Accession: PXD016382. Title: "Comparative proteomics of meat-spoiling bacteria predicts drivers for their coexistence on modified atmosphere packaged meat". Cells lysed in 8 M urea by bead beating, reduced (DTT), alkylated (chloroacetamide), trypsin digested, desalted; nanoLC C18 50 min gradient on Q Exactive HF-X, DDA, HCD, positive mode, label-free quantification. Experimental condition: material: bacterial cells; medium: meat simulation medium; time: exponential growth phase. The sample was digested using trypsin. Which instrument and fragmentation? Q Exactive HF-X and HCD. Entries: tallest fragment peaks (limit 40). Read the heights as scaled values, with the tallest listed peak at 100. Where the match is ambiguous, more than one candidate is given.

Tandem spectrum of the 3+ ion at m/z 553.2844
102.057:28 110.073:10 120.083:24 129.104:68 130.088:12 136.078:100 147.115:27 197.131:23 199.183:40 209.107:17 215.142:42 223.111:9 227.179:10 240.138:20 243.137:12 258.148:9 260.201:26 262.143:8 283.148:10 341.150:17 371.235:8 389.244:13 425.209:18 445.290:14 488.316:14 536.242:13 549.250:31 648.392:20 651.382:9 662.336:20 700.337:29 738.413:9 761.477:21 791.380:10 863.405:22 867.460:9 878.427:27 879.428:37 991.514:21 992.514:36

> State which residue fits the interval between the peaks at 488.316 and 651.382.
They sit 163.066 apart, and that matches tyrosine (Y) (residue mass 163.063).

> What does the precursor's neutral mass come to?
1656.831 Da, the result of (m/z minus 1.00728) times 3.

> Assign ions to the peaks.
immonium E = 102.057 | immonium H = 110.073 | immonium Y = 136.078 | b2 = 209.107 | y2 = 260.201 | int PDQ = 341.150 | y3-H2O = 371.235 | y3 = 389.244 | y4 = 488.316 | b5 = 549.250 | y5 = 651.382 | b6 = 662.336 | y6 = 738.413 | b7 = 791.380 | y7 = 867.460

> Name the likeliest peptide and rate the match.
AHPDQLEESYVEKI (99%)

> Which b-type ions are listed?
b2, b5, b6 and b7.